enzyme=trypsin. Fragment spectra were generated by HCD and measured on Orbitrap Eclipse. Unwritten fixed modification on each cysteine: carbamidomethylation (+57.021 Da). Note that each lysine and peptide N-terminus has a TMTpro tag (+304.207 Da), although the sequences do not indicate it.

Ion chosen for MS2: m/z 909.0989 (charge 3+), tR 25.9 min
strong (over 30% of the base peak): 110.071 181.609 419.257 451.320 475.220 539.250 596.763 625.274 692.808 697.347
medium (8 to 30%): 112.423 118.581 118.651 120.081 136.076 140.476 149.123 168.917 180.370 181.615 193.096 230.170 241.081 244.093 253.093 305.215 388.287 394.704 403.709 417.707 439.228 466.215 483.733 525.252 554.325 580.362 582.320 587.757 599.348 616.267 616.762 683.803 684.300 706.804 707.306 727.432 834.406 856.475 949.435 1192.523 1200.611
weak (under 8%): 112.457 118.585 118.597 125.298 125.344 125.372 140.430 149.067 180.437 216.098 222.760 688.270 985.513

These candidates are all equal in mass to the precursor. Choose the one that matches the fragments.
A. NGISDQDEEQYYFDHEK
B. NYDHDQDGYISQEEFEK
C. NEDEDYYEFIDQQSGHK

NYDHDQDGYISQEEFEK, choice B. Tally of matched b and y ions: 3 for A, 18 for B and 2 for C.

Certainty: very high, 99%
Ion assignments:
ion	m/z
y1 +K	451.320
y2 +E	580.362
y3 +F	727.432
y4 +E	856.475
y5 +E	985.513
y7 +SQ	1200.611
b1 +N	419.257
b2 +Y	582.320
b3 +D	697.347
b4 +H	834.406
b4++	417.707
b5 +D	949.435
b5++	475.220
b6++ +Q	539.250
b7 +D	1192.523
b7++	596.763
b8++ +G	625.274
b9++ +Y	706.804
b5-H2O++	466.215
b7-H2O++	587.757
b8-H2O++	616.267
b8-NH3++	616.762
a2	554.325
internal SQ	216.098
internal DQ	244.093
internal DH	253.093
Imm-H	110.071
Imm-F	120.081
Imm-Y	136.076
cleaved tag	305.215
b9++ isotope	707.306